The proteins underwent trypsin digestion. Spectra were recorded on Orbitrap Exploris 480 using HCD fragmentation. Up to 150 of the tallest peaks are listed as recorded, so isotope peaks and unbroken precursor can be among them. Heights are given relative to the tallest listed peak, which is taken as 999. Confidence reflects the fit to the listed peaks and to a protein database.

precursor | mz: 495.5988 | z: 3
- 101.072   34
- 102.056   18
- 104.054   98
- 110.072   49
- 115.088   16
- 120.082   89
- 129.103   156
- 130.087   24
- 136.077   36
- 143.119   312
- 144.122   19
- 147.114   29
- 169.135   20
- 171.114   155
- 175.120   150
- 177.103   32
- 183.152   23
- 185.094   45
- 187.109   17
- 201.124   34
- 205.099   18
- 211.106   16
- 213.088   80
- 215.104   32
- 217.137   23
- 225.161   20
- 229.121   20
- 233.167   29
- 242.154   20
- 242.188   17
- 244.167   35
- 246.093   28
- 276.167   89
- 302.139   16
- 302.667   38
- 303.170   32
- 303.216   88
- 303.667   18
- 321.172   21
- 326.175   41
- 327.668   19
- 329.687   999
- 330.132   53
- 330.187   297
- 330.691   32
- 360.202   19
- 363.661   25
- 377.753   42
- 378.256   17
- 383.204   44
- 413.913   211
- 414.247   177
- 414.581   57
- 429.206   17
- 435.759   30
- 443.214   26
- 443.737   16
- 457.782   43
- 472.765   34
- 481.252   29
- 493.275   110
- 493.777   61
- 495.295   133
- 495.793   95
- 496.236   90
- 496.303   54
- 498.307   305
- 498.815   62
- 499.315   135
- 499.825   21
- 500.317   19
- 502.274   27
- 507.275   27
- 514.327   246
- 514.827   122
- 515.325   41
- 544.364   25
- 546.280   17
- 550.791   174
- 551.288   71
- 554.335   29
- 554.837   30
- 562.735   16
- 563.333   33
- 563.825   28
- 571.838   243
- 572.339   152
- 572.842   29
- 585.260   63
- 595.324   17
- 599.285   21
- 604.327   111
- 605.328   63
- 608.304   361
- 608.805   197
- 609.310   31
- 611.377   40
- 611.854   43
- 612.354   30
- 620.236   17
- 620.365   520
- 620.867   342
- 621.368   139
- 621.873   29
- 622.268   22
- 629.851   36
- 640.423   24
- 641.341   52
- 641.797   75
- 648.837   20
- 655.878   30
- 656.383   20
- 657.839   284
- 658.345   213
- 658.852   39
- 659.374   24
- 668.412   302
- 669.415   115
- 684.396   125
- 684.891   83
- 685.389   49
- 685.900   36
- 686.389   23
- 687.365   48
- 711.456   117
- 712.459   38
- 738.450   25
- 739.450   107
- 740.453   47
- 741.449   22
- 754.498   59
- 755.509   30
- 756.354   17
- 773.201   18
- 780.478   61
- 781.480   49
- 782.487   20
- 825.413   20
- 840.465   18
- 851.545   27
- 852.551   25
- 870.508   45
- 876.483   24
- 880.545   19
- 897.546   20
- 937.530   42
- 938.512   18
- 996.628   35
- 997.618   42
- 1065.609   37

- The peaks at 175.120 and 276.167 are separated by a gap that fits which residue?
  Here the gap is 101.047, a match for threonine (T) with its residue mass of 101.048.

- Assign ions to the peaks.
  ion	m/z
y(1)	175.120
y(2)	276.167
y(5)++	329.687
y(8)++	493.275
y(9)++	550.791
y(10)++	608.304
y(11)++	657.839
b(2)	171.114
y(5)-NH3	641.341
y(5)-NH3++	321.172
y(11)-H2O++	648.837
a(2)	143.119
a(3)	242.188
internal IDP	326.175
internal VDD	330.132
internal PRE	383.204
internal LVDD	443.214
E immonium	102.056
a(2) isotope	144.122
y(5)++ isotope	330.187
y(5)++ 2nd isotope	330.691
y(8)++ isotope	493.777
y(9)++ isotope	551.288
y(10)++ isotope	608.805
y(10)++ 2nd isotope	609.310
y(11)++ isotope	658.345
y(11)++ 2nd isotope	658.852

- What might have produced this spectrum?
  1. GLVDDVIDPRETR (99%)

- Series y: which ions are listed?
  y1, y2, y5, y8, y9, y10 and y11.